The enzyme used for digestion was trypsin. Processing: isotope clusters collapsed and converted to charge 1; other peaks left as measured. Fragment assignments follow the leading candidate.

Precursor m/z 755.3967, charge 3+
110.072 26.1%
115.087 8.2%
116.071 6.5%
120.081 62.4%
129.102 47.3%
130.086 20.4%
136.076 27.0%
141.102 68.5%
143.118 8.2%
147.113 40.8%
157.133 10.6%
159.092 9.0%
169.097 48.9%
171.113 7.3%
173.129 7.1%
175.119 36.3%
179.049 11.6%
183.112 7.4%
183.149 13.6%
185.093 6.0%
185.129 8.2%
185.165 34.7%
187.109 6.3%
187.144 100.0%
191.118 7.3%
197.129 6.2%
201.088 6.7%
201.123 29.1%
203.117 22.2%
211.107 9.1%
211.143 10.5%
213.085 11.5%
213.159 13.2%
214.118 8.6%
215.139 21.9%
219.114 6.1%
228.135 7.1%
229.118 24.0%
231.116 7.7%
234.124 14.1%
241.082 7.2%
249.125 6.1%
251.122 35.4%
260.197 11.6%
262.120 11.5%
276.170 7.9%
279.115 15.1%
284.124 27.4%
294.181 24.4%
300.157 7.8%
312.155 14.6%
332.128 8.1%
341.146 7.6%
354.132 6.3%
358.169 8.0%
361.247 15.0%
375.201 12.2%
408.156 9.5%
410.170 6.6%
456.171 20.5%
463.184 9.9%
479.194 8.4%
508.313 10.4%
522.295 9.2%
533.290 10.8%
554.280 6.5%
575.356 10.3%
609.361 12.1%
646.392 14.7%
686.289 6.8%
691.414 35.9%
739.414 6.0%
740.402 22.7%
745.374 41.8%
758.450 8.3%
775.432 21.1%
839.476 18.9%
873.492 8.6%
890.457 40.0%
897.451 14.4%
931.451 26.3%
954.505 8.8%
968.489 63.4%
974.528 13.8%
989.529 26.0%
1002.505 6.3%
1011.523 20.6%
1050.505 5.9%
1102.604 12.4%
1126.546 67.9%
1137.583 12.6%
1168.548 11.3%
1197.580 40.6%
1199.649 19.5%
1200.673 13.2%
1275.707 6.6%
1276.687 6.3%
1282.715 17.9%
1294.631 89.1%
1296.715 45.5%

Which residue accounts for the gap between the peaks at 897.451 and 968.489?
The match is alanine (A): gap 71.038, residue mass 71.037.

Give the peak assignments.
immonium H at 110.072 | a2 at 143.118 | b2 at 171.113 | y1 at 175.119 | y2 at 276.170 | b5 at 554.280 | y5 at 575.356 | y6 at 646.392 | y14-NH3++ at 740.402 | y7 at 775.432 | y8 at 890.457 | b8 at 897.451 | b9 at 968.489 | y9 at 989.529 | y10 at 1102.604 | y11 at 1199.649 | y12 at 1296.715

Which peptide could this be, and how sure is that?
VAHVM(ox)LTEAPPLVDEASVLTR
Match confidence: 0.90

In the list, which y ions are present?
y1, y2, y5, y6, y7, y8, y9, y10, y11 and y12.